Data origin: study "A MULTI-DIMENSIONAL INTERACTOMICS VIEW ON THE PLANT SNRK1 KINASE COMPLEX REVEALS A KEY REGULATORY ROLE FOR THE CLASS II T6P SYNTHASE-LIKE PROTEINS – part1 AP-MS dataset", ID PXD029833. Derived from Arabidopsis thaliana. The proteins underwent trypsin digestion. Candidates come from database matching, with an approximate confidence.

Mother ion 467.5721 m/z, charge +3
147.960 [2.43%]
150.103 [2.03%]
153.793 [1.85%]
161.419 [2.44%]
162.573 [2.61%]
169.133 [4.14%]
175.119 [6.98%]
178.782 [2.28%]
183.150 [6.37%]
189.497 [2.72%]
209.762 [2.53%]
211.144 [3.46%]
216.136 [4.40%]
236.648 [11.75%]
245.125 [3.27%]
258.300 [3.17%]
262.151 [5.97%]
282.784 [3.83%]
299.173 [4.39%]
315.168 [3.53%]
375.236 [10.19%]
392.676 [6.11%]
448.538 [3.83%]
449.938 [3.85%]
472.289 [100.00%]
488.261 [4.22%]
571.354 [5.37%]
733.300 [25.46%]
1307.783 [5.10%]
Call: SKDETDGPVPLSR (confidence 0.99)
Theoretical neutral mass: 1399.6943 Da; Precursor error: +0.1 ppm; Explained intensity: 75%; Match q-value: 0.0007; Protein's organism: Arabidopsis thaliana
Peak identities: y(1) 175.12; int(PL-CO) 183.15; int(PL) 211.14; b(2) 216.14; y(4)++ 236.65; y(2)-NH3 245.13; y(2) 262.15; y(3) 375.24; y(4) 472.29; y(5) 571.35; b(7) 733.30